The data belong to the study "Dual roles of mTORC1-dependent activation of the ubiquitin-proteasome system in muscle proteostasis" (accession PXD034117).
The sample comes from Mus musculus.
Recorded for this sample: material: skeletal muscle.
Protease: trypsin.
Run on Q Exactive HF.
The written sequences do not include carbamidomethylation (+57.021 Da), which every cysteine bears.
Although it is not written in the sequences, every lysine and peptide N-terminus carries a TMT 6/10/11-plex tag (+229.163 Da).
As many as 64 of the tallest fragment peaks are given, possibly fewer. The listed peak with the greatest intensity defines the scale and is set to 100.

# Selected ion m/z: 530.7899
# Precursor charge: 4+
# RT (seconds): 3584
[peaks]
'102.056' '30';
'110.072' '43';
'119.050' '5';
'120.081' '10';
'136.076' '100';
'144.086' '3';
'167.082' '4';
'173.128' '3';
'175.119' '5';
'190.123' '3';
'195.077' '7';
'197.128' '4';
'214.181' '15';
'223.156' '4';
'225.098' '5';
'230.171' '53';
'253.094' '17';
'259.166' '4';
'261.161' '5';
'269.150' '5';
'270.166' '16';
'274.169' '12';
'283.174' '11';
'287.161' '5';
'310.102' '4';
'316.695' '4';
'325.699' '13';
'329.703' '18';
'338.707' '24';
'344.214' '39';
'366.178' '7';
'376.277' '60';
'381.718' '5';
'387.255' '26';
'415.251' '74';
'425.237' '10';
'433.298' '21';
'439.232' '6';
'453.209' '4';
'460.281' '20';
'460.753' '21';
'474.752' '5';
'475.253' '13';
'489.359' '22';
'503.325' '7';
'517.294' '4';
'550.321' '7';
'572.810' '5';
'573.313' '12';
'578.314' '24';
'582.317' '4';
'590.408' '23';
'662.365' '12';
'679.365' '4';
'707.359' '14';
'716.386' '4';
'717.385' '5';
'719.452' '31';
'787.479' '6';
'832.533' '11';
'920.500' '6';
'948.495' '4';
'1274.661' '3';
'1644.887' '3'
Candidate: NAYEESLDHLETLK
Match confidence: confident, 99%
Chemical formula: C88[13C]8H152N20[15N]2O31
Monoisotopic mass: 2119.1203 Da
Mass error: +4.8 ppm
Intensity explained: 62%
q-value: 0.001
Organism: Mus musculus
Order not shown by the fragments: E5-H9
Annotation: 376.277 = y1 +K, 489.359 = y2 +L, 590.408 = y3 +T, 719.452 = y4 +E, 832.533 = y5 +L, 344.214 = b1 +N, 415.251 = b2 +A, 578.314 = b3 +Y, 707.359 = b4 +E, 387.255 = a2, 550.321 = a3, 679.365 = a4, 225.098 = DH-CO internal, 253.094 = DH internal, 366.178 = LDH internal, 453.209 = SLDH internal, 102.056 = imm(E), 110.072 = imm(H), 136.076 = imm(Y), 230.171 = cleaved tag